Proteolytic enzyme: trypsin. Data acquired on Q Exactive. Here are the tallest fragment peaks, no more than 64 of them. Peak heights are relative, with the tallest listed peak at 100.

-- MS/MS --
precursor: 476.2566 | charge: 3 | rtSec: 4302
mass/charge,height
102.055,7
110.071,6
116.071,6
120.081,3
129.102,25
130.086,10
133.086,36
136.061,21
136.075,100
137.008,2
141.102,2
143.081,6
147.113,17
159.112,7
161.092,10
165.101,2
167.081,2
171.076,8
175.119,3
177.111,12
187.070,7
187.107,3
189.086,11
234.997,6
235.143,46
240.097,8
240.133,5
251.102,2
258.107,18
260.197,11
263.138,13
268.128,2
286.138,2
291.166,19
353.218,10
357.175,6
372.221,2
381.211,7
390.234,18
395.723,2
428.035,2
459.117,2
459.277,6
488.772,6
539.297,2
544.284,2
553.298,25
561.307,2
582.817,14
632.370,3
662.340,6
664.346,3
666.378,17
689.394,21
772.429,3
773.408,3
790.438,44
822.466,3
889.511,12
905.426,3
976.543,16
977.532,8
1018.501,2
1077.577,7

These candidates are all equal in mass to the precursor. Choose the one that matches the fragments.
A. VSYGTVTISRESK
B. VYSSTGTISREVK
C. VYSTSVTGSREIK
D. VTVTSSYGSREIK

C = VYSTSVTGSREIK.

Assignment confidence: near certain, 99%
Matched peaks: 102.055 (E immonium) | 129.102 (y1-H2O) | 130.086 (y1-NH3) | 136.075 (Y immonium) | 147.113 (y1) | 159.112 (internal SV-CO) | 161.092 (internal ST-CO) | 171.076 (internal ST-H2O) | 187.107 (internal SV) | 189.086 (internal ST) | 235.143 (a2) | 251.102 (internal YS) | 260.197 (y2) | 263.138 (b2) | 395.723 (y7++) | 488.772 (y9++) | 539.297 (y10++) | 582.817 (y11++) | 632.370 (y5) | 664.346 (y12++) | 689.394 (y6) | 772.429 (y7-H2O) | 773.408 (y7-NH3) | 790.438 (y7) | 889.511 (y8) | 976.543 (y9) | 1077.577 (y10)
Looks chimeric with: EGVLYVGSK/2 at m/z 476.26, with 187.070 (b2) | 286.138 (b3) | 291.166 (y3) | 390.234 (y4) | 553.298 (y5) | 666.378 (y6) | 822.466 (y8)